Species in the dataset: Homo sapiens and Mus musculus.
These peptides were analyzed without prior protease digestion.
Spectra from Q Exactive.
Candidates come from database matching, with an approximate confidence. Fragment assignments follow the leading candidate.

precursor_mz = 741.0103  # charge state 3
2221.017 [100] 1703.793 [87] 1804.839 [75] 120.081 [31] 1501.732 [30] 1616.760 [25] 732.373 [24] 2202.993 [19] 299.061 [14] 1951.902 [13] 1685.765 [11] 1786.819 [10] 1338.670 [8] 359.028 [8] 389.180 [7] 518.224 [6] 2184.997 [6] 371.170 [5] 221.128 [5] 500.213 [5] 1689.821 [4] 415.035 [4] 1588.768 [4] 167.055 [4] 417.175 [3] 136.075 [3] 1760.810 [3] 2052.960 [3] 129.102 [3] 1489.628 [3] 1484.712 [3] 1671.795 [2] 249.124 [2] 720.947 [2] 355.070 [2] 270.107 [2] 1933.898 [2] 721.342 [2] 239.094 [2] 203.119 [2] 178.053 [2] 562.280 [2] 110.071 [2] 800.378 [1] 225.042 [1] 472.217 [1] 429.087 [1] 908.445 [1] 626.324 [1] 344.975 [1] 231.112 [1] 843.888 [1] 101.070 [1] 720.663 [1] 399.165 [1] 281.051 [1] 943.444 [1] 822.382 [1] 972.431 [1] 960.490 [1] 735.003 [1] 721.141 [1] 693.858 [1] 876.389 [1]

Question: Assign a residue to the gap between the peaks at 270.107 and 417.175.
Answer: The distance between the peaks is 147.068, which fits the residue mass of phenylalanine (F), 147.068.

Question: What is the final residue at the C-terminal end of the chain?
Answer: Aspartate, written D.

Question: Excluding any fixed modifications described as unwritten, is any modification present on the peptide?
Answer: The answer is yes: cyclisation to pyroglutamate on the N-terminus.

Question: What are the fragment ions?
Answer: 732.373 (y_6), 960.490 (y_8), 562.280 (y_9++), 626.324 (y_10++), 1338.670 (y_11), 1501.732 (y_12), 1616.760 (y_13), 1703.793 (y_14), 1804.839 (y_15), 1951.902 (y_16), 2052.960 (y_17), 270.107 (b_3), 417.175 (b_4), 518.224 (b_5), 1489.628 (b_13), 472.217 (y_4-NH3), 1484.712 (y_12-NH3), 800.378 (y_13-NH3++), 1685.765 (y_14-H2O), 843.888 (y_14-NH3++), 1786.819 (y_15-H2O), 1933.898 (y_16-H2O), 399.165 (b_4-H2O), 500.213 (b_5-H2O), 389.180 (a_4), 735.003 (p-H2O+++), 2221.017 (p), 221.128 (internal TF-CO), 231.112 (internal TF-H2O), 249.124 (internal TF), 101.070 (immonium Q), 120.081 (immonium F), 136.075 (immonium Y)

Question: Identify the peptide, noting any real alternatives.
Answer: [Gln->pyro-Glu]-QGTFTSDYSKYLDSRRAQD [99%]

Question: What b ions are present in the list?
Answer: b3, b4, b5 and b13.

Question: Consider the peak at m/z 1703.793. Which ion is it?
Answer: Peak m/z 1703.793 -> y_14: the last 14 residues (SDYSKYLDSRRAQD), charge 1+.